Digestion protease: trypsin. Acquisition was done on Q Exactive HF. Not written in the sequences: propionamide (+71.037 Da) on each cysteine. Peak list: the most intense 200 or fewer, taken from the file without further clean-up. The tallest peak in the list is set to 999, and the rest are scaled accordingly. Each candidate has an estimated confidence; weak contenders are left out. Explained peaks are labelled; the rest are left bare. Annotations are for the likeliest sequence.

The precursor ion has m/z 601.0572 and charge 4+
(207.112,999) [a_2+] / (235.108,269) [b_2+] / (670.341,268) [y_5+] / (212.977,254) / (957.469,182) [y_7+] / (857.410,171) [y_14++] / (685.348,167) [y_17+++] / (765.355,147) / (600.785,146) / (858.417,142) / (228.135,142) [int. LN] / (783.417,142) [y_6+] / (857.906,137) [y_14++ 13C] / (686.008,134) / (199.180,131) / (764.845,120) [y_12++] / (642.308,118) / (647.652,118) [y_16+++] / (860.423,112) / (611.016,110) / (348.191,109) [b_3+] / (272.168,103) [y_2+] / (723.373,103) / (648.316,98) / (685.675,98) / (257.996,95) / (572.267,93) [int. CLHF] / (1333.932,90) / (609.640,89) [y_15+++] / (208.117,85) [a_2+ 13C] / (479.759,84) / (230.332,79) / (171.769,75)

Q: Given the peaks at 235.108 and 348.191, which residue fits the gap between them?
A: With a residue mass of 113.084, leucine or isoleucine (L/I) matches the gap of 113.083.

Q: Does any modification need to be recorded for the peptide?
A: No, none to report.

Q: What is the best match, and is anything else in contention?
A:
1. SFLLNLGKDDNNLCLHFNPR 99%